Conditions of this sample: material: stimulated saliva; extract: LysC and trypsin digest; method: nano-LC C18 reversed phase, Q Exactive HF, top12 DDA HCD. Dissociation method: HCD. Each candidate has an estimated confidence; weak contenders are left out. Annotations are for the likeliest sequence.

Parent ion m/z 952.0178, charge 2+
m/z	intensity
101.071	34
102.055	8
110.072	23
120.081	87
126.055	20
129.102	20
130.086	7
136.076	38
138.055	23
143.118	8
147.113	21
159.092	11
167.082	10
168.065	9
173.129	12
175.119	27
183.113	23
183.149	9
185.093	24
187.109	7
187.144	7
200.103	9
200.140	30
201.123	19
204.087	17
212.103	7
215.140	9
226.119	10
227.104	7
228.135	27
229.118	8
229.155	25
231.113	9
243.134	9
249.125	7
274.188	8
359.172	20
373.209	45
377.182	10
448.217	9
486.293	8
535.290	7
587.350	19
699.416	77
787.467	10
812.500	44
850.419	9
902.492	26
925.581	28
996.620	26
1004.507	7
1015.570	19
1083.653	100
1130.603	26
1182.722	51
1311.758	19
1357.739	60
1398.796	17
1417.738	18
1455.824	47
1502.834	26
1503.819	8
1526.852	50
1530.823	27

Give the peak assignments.
- 373.209: y4
- 486.293: y5 +I
- 699.416: y7 +GR
- 812.500: y8 +L
- 925.581: y9 +L
- 996.620: y10 +A
- 1083.653: y11 +S
- 1182.722: y12 +V
- 1311.758: y13 +E
- 1398.796: y14 +S
- 1455.824: y15 +G
- 1526.852: y16 +A
- 249.125: b2 +FT
- 377.182: b3 +Q
- 448.217: b4 +A
- 1417.738: b14
- 1530.823: b15 +I
- 231.113: b2-H2O
- 359.172: b3-H2O
- 1502.834: a15
- 167.082: internal-PS-H2O
- 185.093: internal-PS
- 187.109: internal-VS
- 200.103: internal-QA
- 201.123: internal-EV-CO
- 229.118: internal-EV
- 101.071: imm. Q
- 102.055: imm. E
- 120.081: imm. F

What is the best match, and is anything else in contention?
  FTQAGSEVSALLGRIPSAV (99%)

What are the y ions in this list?
y4, y5, y7, y8, y9, y10, y11, y12, y13, y14, y15 and y16.

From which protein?
ATP synthase F(1) complex subunit beta, mitochondrial (ATP5F1B, P06576), residues 311 to 329.

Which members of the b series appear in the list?
b2, b3, b4, b14 and b15.